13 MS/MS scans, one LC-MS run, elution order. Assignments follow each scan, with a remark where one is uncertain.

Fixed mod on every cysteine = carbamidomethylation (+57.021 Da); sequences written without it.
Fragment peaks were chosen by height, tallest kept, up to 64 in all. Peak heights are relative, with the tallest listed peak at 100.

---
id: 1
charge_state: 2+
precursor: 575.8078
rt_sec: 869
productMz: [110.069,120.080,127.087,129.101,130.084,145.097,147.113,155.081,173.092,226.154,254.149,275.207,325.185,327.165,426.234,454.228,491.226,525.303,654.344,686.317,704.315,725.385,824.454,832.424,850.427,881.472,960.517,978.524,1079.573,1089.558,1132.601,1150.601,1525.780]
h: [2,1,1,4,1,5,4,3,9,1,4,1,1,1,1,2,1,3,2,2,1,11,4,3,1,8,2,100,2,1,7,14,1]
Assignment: ATPGVAESYKK
Chance of being right: 0.99
Not ruled out: none
Formula: C51H83N13O17 | Backbone bonds with an ion: 9 of 10
Peaks accounted for:
- y9, 978.524
- y6, 725.385
- b2, 173.092
- y8, 881.472
- a2, 145.097
- internal PGV, 254.149
- y1-H2O, 129.101
- y7, 824.454
- y1, 147.113
- y4, 525.303
- b2-H2O, 155.081
- y5, 654.344
- internal PGVAE, 454.228
- y9-H2O, 960.517
- y10, 1079.573
- y1-NH3, 130.084
- internal PGVA, 325.185
- y2, 275.207
- b5, 426.234
- b4, 327.165

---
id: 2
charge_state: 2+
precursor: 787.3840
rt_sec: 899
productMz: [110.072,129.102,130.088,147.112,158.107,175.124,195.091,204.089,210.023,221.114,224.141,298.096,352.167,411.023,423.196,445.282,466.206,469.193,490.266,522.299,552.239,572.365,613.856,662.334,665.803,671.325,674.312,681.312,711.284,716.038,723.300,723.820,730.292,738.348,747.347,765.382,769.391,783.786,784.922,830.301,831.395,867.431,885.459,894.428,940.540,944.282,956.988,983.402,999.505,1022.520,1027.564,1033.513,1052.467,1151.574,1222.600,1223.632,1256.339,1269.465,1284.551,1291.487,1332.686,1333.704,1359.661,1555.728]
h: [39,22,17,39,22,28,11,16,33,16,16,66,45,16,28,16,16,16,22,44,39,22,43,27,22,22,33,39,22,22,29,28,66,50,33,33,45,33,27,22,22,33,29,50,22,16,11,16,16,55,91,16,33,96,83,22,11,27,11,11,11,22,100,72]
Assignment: VDHAEKEQDLAYR
Chance of being right: 0.99
Not ruled out: none
Formula: C67H104N20O24 | Backbone bonds with an ion: 7 of 12
Peaks accounted for:
- y11, 1359.661
- y9, 1151.574
- y10, 1222.600
- y8, 1022.520
- y7, 894.428
- b3, 352.167
- y4, 522.299
- immonium H, 110.072
- b5, 552.239
- b9, 1052.467
- y6, 765.382
- b4, 423.196
- b6-H2O, 662.334
- y11-H2O(2+), 671.325

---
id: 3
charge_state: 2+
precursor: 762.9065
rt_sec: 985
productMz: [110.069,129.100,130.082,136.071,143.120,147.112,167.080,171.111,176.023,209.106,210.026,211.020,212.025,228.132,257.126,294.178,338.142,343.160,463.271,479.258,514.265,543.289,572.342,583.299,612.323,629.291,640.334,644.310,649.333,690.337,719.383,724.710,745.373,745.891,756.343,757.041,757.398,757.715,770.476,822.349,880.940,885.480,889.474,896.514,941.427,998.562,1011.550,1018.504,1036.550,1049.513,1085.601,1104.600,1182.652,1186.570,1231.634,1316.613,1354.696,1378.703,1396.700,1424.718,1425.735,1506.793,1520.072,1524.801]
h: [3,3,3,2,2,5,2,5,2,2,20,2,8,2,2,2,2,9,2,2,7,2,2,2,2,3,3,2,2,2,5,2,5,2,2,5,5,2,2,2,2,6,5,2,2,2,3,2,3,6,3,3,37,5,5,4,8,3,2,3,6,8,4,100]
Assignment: VAGDPSIKKDGYFK
Chance of being right: 0.99
Not ruled out: none
Formula: C70H109N17O21 | Backbone bonds with an ion: 12 of 13
Peaks accounted for:
- prec, 1524.801
- y10, 1182.652
- b4, 343.160
- y12, 1354.696
- y4, 514.265
- y7, 885.480
- y13, 1425.735
- b2, 171.111
- y1, 147.112
- y6, 757.398
- b12, 1231.634
- y9, 1085.601
- y1-H2O, 129.100
- b7, 640.334
- b10, 1011.550
- b13, 1378.703
- y5, 629.291
- a2, 143.120
- b3, 228.132
- y11(2+), 649.333
- b9, 896.514
- y8, 998.562
- y2, 294.178

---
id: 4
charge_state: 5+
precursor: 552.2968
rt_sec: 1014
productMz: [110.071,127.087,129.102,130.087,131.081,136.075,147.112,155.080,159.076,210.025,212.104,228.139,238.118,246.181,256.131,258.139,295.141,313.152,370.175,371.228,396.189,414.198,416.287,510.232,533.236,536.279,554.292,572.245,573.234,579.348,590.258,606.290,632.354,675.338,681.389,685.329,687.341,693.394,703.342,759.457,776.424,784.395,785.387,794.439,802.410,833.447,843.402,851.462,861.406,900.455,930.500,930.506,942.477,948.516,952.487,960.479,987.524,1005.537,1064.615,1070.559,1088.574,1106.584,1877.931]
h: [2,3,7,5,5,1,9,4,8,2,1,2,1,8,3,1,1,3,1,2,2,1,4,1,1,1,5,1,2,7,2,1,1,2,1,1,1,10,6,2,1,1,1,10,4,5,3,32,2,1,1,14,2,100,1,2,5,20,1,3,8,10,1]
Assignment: LKEVQTALNQAHGESSPAHKELLEK
Chance of being right: 0.60
Not ruled out: none of these 0.40
Peaks accounted for:
- y1, 147.112
- y1-H2O, 129.102
- y1-NH3, 130.087
- immonium H, 110.071
- y6, 759.457
- b3, 371.228
- b6-H2O, 681.389
- b15(3+), 536.279
- y9, 1064.615

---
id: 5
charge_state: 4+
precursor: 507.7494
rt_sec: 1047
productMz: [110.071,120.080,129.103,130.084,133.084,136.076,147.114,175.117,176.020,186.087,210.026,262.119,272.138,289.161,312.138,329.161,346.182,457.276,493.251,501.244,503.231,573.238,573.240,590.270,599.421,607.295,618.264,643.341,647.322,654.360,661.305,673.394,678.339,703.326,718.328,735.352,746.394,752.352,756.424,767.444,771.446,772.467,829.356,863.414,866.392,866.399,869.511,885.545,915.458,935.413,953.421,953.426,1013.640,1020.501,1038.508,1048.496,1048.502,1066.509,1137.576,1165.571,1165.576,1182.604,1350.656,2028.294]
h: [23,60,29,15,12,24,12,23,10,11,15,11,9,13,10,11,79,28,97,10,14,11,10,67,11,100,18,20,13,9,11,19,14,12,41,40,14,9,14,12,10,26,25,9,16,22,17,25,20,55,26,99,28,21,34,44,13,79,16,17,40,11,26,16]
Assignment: YSLHGGHNSIVQGANFGNR
Chance of being right: 0.99
Not ruled out: none
Formula: C87H130N30O27 | Backbone bonds with an ion: 13 of 18
Peaks accounted for:
- y5, 607.295
- y4, 493.251
- b10, 1066.509
- y3, 346.182
- y5-NH3, 590.270
- immonium F, 120.080
- b9-H2O, 935.413
- b10-H2O, 1048.496
- y7-NH3, 718.328
- y7, 735.352
- b11, 1165.576
- a10, 1038.508
- b13, 1350.656
- b9, 953.421
- immonium Y, 136.076
- immonium H, 110.071
- y1, 175.117
- a11, 1137.576
- b8, 866.392
- y6, 678.339
- b12(2+), 647.322
- y2, 289.161
- y6-NH3, 661.305
- internal NF, 262.119
- internal QG, 186.087
- y3-NH3, 329.161
- b4, 501.244
- y2-NH3, 272.138
- y8, 863.414
- b7, 752.352

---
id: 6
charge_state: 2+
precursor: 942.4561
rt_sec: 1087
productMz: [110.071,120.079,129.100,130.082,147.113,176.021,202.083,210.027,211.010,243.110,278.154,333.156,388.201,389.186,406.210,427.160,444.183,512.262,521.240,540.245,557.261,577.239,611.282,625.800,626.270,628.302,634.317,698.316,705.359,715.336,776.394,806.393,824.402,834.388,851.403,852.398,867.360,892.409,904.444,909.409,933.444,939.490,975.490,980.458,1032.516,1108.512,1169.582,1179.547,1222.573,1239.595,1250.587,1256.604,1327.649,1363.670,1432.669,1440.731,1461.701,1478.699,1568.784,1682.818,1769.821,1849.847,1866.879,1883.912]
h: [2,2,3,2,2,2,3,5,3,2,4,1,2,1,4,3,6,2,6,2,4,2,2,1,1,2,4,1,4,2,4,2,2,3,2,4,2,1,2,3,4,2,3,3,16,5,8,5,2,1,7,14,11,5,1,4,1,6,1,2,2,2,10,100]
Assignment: NSNQLASHGAQAALDQMK
Chance of being right: 0.99
Not ruled out: none
Formula: C76H126N26O28S | Backbone bonds with an ion: 16 of 17
Peaks accounted for:
- prec, 1883.912
- y10, 1032.516
- y12, 1256.604
- y13, 1327.649
- y11, 1169.582
- b13, 1250.587
- b4, 444.183
- y4, 521.240
- b15, 1478.699
- b12, 1179.547
- b14, 1363.670
- b11, 1108.512
- y3, 406.210
- b5, 557.261
- b8, 852.398
- y5, 634.317
- y7, 776.394
- y6, 705.359
- y2, 278.154
- prec-H2O(2+), 933.444
- y14, 1440.731
- b10, 980.458
- b9, 909.409
- b8-H2O, 834.388
- b4-NH3, 427.160
- b2, 202.083
- y9, 975.490
- internal NQ, 243.110
- y16, 1682.818
- b5-NH3, 540.245
- y3-H2O, 388.201
- b6, 628.302
- b6-NH3, 611.282
- immonium H, 110.071
- a8, 824.402
- y1, 147.113
- b7, 715.336
- y8, 904.444
- y15, 1568.784
- b13(2+), 625.800
- b7-NH3, 698.316
- b15-NH3, 1461.701
- y3-NH3, 389.186
- y12-NH3, 1239.595

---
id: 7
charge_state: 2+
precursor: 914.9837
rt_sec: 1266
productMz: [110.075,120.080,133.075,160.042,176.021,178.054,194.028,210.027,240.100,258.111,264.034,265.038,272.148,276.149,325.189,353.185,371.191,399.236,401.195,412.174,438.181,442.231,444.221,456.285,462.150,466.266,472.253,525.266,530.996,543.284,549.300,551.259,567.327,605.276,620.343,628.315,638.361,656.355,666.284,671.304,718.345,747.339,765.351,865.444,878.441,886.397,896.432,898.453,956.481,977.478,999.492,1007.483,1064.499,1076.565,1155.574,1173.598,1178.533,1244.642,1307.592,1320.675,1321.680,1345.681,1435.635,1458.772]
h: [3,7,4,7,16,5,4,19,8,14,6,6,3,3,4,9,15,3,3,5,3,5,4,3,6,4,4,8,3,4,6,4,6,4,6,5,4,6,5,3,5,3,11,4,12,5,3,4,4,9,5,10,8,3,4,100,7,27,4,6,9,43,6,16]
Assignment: EQLITAPVGTTLEEAEK
Chance of being right: 0.99
Not ruled out: none
Formula: C79H133N19O30 | Backbone bonds with an ion: 8 of 16
Peaks accounted for:
- y11, 1173.598
- y13, 1345.681
- y12, 1244.642
- y14, 1458.772
- b3, 371.191
- b2, 258.111
- b3-H2O, 353.185
- y9, 977.478
- b2-H2O, 240.100
- b6, 656.355
- b4-H2O, 466.266
- y11-H2O, 1155.574
- y5, 605.276
- b6-H2O, 638.361
- internal APVG, 325.189
- internal QLIT, 456.285
- y10, 1076.565

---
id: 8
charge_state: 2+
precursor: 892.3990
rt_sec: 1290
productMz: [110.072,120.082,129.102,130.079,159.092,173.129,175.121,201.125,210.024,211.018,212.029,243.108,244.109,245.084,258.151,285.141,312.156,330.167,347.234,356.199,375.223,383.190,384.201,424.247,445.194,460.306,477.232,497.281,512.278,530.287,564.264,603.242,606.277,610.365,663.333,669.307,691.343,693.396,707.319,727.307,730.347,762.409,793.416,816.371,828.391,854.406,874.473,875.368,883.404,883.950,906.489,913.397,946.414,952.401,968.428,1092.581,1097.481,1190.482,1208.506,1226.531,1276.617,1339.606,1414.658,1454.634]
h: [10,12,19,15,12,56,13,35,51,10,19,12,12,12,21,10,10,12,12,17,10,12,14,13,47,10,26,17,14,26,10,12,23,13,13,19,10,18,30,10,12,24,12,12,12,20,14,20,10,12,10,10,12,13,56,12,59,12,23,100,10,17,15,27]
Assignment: SLEDIEENFTESDQK
Chance of being right: 0.99
Not ruled out: none
Formula: C74H114N18O33 | Backbone bonds with an ion: 9 of 14
Peaks accounted for:
- y10, 1226.531
- y9, 1097.481
- y8, 968.428
- a2, 173.129
- b4, 445.194
- b2, 201.125
- y6, 707.319
- y12, 1454.634
- y4, 477.232
- y5, 606.277
- y10-H2O, 1208.506
- y1-H2O, 129.102
- b6-H2O, 669.307
- y11, 1339.606
- b3, 330.167
- immonium F, 120.082
- b7, 816.371
- b3-H2O, 312.156
- prec-H2O(2+), 883.404

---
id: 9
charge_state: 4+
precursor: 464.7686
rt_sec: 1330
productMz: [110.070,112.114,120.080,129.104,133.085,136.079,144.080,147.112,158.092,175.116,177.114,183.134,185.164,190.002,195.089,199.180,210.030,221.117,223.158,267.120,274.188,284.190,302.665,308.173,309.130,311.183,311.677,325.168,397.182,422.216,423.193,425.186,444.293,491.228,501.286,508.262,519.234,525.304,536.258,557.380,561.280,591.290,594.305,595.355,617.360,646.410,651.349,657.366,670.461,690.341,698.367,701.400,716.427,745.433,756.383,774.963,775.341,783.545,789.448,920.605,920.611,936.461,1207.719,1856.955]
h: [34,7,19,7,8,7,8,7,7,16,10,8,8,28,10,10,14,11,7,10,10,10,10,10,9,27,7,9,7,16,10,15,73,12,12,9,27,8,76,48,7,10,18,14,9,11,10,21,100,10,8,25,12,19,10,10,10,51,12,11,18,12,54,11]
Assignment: IGHNNIGTEHILLGLVR
Chance of being right: 0.99
Not ruled out: none
Formula: C82H138N26O23 | Backbone bonds with an ion: 10 of 16
Peaks accounted for:
- y6, 670.461
- b5, 536.258
- y4, 444.293
- y11, 1207.719
- y7, 783.545
- y5, 557.380
- immonium H, 110.070
- b5-NH3, 519.234
- b4, 422.216
- y11-H2O(2+), 595.355
- b9, 936.461
- y8, 920.605
- y2, 274.188
- internal GH, 195.089
- b3, 308.173
- a5, 508.262
- internal GHN, 309.130
- b13-NH3(2+), 698.367
- y1-NH3, 158.092

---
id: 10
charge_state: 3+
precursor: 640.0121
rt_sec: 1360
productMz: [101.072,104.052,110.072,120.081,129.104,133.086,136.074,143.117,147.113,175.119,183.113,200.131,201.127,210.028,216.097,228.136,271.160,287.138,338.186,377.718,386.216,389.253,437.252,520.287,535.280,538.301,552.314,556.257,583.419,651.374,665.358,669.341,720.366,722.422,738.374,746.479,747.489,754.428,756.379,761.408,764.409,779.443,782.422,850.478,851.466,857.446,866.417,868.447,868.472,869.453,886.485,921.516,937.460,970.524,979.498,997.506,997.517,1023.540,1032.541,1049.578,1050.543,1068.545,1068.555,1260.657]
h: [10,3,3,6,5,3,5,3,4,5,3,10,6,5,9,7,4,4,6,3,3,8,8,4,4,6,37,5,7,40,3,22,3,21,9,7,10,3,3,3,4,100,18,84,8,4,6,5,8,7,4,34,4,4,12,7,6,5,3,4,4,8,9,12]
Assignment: LSHVTMLSQAAGAVYTLR
Chance of being right: 0.99
Not ruled out: none
Formula: C84H140N24O25S | Backbone bonds with an ion: 14 of 17
Peaks accounted for:
- y7, 779.443
- y8, 850.478
- y4, 552.314
- y9, 921.516
- b6, 669.341
- y6, 722.422
- b7, 782.422
- b9-H2O, 979.498
- immonium Q, 101.072
- internal SQ, 216.097
- b10, 1068.555
- y3, 389.253
- b4, 437.252
- b8, 869.453
- internal GAV, 228.136
- b9, 997.517
- b3, 338.186
- b2, 201.127
- b5, 538.301
- y1, 175.119
- immonium Y, 136.074
- b10-H2O, 1050.543
- b7-H2O, 764.409
- b5-H2O, 520.287
- internal SQA, 287.138
- y10, 1049.578
- y10-NH3, 1032.541
- immonium M, 104.052
- b2-H2O, 183.113
- b15-H2O(2+), 756.379
- immonium H, 110.072
- a7, 754.428

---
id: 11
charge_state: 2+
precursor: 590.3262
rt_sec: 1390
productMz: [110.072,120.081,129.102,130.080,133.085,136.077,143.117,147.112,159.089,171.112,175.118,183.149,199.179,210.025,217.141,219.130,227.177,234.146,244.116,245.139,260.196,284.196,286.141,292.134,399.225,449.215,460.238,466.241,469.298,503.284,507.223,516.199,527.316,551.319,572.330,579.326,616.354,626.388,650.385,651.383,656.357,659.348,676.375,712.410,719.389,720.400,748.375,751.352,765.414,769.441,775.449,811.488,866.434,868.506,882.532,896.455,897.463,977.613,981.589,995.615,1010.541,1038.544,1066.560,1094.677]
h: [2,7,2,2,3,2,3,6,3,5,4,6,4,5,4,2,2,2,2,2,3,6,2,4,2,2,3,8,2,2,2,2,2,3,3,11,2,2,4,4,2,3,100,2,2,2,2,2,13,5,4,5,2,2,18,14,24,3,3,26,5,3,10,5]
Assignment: LGIMDVQYLK
Chance of being right: 0.99
Not ruled out: none
Formula: C54H90N12O15S | Backbone bonds with an ion: 8 of 9
Peaks accounted for:
- y7, 896.455
- y6, 765.414
- y9, 1066.560
- b3, 284.196
- y1, 147.112
- b2, 171.112
- y5, 650.385
- y4, 551.319
- y2, 260.196
- a2, 143.117
- y1-H2O, 129.102
- immonium Y, 136.077

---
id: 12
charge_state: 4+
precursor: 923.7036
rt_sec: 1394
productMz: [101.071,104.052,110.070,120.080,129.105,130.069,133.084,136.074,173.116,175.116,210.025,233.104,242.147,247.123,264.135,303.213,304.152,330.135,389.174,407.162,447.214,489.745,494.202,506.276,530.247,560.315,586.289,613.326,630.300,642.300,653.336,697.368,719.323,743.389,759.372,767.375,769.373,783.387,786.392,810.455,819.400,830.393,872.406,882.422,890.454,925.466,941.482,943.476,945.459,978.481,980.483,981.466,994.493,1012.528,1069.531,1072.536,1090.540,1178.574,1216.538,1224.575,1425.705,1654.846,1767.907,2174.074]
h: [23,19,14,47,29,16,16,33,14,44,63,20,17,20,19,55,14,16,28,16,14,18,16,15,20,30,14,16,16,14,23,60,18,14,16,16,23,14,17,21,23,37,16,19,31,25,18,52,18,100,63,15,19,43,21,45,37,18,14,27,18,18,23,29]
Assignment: EAKESVDALFVNSQYDQLQADTNIAMIHAADKR
Chance of being right: 0.90
Not ruled out: none
Formula: C158H251N45O55S | Backbone bonds with an ion: 14 of 32
Peaks accounted for:
- y26(3+), 978.481
- y6, 697.368
- y2, 303.213
- b9, 943.476
- immonium F, 120.080
- b10-H2O, 1072.536
- y1, 175.116
- y9, 1012.528
- b8, 830.393
- b10, 1090.540
- immonium Y, 136.074
- y5, 560.315
- y19, 2174.074
- b9-H2O, 925.466
- y15-NH3(2+), 819.400
- immonium Q, 101.071
- y16, 1767.907
- y7, 810.455
- immonium M, 104.052
- y15, 1654.846
- y8, 941.482
- internal QL, 242.147
- immonium H, 110.070

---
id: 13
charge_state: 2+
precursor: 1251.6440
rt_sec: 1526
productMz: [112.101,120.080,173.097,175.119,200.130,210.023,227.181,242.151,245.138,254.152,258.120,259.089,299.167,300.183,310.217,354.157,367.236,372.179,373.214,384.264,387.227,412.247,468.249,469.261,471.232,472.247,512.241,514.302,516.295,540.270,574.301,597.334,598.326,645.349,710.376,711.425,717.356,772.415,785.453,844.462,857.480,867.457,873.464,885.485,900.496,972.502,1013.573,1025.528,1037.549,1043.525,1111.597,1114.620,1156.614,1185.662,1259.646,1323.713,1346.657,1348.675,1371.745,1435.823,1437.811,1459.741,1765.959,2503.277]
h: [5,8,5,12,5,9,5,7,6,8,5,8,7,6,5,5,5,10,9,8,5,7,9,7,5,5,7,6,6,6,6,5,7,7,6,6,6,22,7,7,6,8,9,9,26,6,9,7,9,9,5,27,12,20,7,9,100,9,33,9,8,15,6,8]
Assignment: EEIFGPVISAIPFNDIDEVIER
Chance of being right: 0.90
Not ruled out: none
Formula: C114H176N26O37 | Backbone bonds with an ion: 9 of 21
Peaks accounted for:
- y11, 1346.657
- y12, 1459.741
- b11, 1156.614
- y1, 175.119
- b3, 372.179
- y7, 873.464
- b8, 885.485
- b10, 1043.525
- b2, 259.089
- immonium F, 120.080
- b8-H2O, 867.457
- y5, 645.349
- b10-H2O, 1025.528
- a8, 857.480
- b9, 972.502
- internal GPVI, 367.236

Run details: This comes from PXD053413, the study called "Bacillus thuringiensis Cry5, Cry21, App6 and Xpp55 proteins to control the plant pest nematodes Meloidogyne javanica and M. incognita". The specimen is from Bacillus thuringiensis. enzyme=trypsin. For these measurements the instrument was TripleTOF 6600.